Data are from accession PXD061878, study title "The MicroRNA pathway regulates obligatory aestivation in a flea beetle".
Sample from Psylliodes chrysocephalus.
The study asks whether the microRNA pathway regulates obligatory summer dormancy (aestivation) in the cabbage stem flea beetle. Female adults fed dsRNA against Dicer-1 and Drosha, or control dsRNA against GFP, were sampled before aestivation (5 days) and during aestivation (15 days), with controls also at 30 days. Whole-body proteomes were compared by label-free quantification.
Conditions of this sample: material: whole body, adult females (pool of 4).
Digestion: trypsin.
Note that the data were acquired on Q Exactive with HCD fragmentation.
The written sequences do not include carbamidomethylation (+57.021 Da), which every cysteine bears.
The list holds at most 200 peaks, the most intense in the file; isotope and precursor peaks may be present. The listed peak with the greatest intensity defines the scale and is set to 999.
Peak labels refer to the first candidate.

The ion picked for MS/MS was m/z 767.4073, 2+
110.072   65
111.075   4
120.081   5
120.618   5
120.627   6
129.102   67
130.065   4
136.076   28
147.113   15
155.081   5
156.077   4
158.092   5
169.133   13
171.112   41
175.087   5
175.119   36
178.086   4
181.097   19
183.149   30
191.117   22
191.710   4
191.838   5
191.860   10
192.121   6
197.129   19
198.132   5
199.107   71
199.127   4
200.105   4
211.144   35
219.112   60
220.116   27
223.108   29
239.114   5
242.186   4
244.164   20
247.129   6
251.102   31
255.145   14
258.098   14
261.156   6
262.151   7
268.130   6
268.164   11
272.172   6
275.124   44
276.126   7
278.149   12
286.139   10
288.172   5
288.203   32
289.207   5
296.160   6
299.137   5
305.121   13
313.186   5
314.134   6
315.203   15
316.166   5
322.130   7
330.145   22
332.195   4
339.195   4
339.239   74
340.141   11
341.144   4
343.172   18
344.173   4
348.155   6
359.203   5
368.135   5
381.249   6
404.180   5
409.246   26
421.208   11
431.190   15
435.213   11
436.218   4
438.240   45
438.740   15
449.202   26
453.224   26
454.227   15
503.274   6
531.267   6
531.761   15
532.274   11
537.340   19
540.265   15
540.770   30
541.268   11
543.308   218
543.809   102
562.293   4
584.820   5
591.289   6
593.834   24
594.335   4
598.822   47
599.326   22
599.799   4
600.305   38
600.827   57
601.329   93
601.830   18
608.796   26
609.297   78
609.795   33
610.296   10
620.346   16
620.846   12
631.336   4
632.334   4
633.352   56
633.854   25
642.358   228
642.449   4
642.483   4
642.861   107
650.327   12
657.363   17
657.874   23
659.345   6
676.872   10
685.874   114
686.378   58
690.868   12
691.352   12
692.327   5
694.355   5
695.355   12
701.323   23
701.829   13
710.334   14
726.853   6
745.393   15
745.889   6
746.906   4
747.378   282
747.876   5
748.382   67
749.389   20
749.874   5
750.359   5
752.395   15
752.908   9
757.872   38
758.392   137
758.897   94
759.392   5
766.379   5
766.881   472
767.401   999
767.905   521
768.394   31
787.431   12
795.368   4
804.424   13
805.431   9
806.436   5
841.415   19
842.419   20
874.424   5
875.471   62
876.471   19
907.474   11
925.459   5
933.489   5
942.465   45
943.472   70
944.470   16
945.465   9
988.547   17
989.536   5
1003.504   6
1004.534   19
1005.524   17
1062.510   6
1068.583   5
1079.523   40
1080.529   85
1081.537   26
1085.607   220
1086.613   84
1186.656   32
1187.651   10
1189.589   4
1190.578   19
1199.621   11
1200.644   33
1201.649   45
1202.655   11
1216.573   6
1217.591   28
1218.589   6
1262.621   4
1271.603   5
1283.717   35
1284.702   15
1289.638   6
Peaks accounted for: 175.12 -> y1, 272.17 -> y2, 359.20 -> y3, 650.33 -> y6, 747.38 -> y7, 875.47 -> y8, 438.24 -> y8²⁺, 988.55 -> y9, 1085.61 -> y10, 543.31 -> y10²⁺, 1186.66 -> y11, 593.83 -> y11²⁺, 1283.72 -> y12, 642.36 -> y12²⁺, 685.87 -> y13²⁺, 251.10 -> b2, 348.16 -> b3, 449.20 -> b4, 659.35 -> b6, 787.43 -> b7, 158.09 -> y1-NH3, 255.15 -> y2-NH3, 1068.58 -> y10-NH3, 584.82 -> y11-H2O²⁺, 633.35 -> y12-H2O²⁺, 676.87 -> y13-H2O²⁺, 330.15 -> b3-H2O, 431.19 -> b4-H2O, 223.11 -> a2, 421.21 -> a4, 767.40 -> precursor²⁺, 155.08 -> internal PG, 171.11 -> internal PT-CO, 181.10 -> internal PT-H2O, 183.15 -> internal PI-CO, 199.11 -> internal PT, 211.14 -> internal PI, 242.19 -> internal IK, 268.13 -> internal SPT-H2O, 278.15 -> internal PTP-H2O, 286.14 -> internal SPT, 296.16 -> internal PTP, 339.24 -> internal PIK, 409.25 -> internal PTPI, 537.34 -> internal PTPIK, 136.08 -> imm Y, 438.74 -> y8²⁺ 13C, 543.81 -> y10²⁺ 13C, 594.34 -> y11²⁺ 13C, 633.85 -> y12-H2O²⁺ 13C, 642.86 -> y12²⁺ 13C, 686.38 -> y13²⁺ 13C, 748.38 -> y7 13C, 749.39 -> y7 13C2, 767.91 -> precursor²⁺ 13C, 876.47 -> y8 13C, 1086.61 -> y10 13C, 1187.65 -> y11 13C
Match: YSPTPIKPGAYSPR
Reliability: secure
Lower-ranked matches: none
Modified residues: none; Molecular formula: C71H108N18O20; Calculated mass: 1532.7987 Da; Precursor mass error: +0.9 ppm; Explained intensity: 58%; Bonds covered: 11 of 13; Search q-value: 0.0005; Measured neutral mass: 1532.800 Da; Order not shown by the fragments: G9-Y11